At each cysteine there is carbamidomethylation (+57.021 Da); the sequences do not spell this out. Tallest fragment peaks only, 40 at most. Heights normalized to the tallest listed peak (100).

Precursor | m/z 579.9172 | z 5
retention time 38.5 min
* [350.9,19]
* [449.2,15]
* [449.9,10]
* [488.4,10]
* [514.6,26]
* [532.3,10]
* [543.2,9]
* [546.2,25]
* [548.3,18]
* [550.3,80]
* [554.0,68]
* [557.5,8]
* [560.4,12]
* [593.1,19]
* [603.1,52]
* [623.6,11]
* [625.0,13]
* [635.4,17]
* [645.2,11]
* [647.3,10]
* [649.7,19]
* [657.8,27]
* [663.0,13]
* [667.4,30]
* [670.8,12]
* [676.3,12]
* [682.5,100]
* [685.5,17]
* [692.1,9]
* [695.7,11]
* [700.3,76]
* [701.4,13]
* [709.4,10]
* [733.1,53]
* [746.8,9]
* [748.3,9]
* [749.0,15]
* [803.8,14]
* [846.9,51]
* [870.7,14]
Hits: {"VAVEERKAAGSRDVSLAKADAAPDEKVL": 0.90}
PTMs: none; Chemical formula: C123H211N37O43; Mass error: +1.2 ppm; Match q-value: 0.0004; Residues the ladder does not order: V1-S11, R12-A17, K18-A22, K26-L28
Assignments: b11++ = 550.3, y6 = 700.3, b22+++ = 733.1, y5 = 603.1, b25+++ = 846.9, b6-NH3 = 667.4, y6++ = 350.9, b13++ or b20+++ = 685.5, b17++ = 870.7, y6 13C = 701.4, y4 = 488.4

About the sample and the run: This one is from Homo sapiens. Recorded for this sample: method: Orbitrap Fusion Lumos, chymotrypsin digest, CID. Proteolysis: chymotrypsin. Which fragmentation method? CID. The fragment scans are low resolution (about ±0.5 m/z).